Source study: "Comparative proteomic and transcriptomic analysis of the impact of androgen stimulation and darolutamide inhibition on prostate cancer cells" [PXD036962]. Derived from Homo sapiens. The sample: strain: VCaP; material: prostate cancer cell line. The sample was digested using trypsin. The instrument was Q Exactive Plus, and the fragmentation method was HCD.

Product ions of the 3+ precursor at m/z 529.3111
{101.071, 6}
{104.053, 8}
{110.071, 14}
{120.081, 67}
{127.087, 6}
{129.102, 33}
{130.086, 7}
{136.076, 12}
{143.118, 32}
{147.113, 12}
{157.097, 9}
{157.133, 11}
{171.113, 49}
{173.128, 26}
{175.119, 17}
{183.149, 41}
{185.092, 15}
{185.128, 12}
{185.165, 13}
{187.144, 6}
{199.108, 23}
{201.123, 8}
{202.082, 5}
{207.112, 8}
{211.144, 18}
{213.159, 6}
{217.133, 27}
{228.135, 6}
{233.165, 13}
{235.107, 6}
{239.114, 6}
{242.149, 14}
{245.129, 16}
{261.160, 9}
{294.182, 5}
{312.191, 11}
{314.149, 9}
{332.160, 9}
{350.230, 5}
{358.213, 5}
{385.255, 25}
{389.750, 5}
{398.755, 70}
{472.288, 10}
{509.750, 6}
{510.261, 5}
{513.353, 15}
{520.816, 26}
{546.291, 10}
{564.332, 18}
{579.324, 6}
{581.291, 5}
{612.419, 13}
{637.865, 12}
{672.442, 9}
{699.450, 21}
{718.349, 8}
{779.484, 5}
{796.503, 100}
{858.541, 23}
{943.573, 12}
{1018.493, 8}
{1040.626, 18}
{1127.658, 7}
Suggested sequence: TPIFSPFPSVKPLR
Posterior probability: 0.99
Also possible: nothing close
Modifications: none; Theoretical neutral mass: 1584.9028 Da; Error: +5.5 ppm; Share of listed intensity explained: 70%; Backbone bonds with an ion: 11 of 13; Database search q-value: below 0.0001; From protein: TBC1 domain family member 30 (TBC1D30, Q9Y2I9); Location: 869-882; Organism: Homo sapiens; Observed mass: 1584.911 Da; Stretches of unproven order: T1-P2, P12-L13
Fragment assignments: 120.081 = immonium F, 157.097 = SP-CO internal, 171.113 = a2, 175.119 = y1, 183.149 = PI-CO internal, 185.092 = SP internal, 199.108 = b2, 207.112 = FS-CO internal, 211.144 = PI internal, 217.133 = PF-CO internal, 233.165 = IF-CO internal, 235.107 = FS internal, 245.129 = PF internal, 261.160 = IF internal, 294.182 = b3-H2O, 312.191 = b3, 314.149 = FSP-H2O internal, 332.160 = FSP internal, 350.230 = y6++, 358.213 = PIF internal, 385.255 = y3, 389.750 = y7-H2O++, 398.755 = y7++, 472.288 = y8++, 513.353 = y4, 520.816 = y9++, 546.291 = b5, 564.332 = y10++, 612.419 = y5, 637.865 = y11++, 699.450 = y6, 779.484 = y7-NH3, 796.503 = y7, 943.573 = y8, 1040.626 = y9, 1127.658 = y10